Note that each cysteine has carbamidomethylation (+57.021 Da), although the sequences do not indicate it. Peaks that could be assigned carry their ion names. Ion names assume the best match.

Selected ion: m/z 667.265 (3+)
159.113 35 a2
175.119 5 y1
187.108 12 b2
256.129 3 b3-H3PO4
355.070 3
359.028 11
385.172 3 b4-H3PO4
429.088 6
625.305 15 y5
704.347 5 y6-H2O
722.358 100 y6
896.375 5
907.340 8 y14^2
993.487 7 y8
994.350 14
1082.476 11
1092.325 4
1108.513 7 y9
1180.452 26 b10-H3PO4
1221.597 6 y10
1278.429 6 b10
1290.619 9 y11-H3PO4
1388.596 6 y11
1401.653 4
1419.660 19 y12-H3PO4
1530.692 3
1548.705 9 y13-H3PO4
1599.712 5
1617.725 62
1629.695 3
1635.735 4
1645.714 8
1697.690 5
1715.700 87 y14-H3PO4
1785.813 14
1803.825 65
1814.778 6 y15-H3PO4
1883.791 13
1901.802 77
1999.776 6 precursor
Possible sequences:
  SVS(ph)EES(ph)IDRDPPTHDR [98%]
Chemical formula: C74H120N24O37P2
Bond coverage: 8 of 15
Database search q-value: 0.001
Protein match: PDZ domain-containing protein (A0A913YDQ7)
Protein positions: 1945-1960
Measured neutral mass: 1998.773 Da

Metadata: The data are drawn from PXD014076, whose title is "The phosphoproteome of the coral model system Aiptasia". Source organism: Exaiptasia diaphana. Sample details: material: whole anemones; extract: TiO2 phosphopeptide enrichment after high pH fractionation. Protease for the digest: trypsin. These are deconvoluted peaks, so an ion of higher charge, the precursor included, can appear at its 1+ m/z.